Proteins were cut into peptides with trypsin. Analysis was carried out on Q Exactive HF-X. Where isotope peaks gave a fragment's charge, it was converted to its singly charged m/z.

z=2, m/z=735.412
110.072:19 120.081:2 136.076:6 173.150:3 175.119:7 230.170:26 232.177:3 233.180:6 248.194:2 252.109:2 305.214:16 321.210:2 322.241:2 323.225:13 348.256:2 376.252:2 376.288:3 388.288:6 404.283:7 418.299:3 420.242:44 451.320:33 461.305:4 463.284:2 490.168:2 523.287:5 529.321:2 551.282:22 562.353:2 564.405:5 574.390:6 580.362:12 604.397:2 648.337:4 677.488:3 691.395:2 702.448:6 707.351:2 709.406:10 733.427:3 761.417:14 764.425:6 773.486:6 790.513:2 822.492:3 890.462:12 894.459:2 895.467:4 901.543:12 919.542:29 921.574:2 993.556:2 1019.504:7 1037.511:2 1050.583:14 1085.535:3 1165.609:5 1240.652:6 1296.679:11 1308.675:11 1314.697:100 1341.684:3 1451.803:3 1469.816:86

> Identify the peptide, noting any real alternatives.
#1 (tmtpro)-DMPLEEK(tmtpro)	very high, 99%

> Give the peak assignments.
1469.816: precursor
420.242: b1
451.320: y1
919.542: y5
551.282: b2
305.214: tag ion
1050.583: y6
761.417: b4
580.362: y2
890.462: b5
709.406: y3
1019.504: b6
523.287: a2
648.337: b3
733.427: a4
822.492: y4
562.353: y2-H2O
691.395: y3-H2O

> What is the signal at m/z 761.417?
Ion b4 is the peak at m/z 761.417: the first 4 residues (DMPL), charge 1+.

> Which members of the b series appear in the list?
b1, b2, b3, b4, b5 and b6.

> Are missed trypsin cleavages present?
It has none.

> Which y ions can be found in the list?
y1, y2, y3, y4, y5 and y6.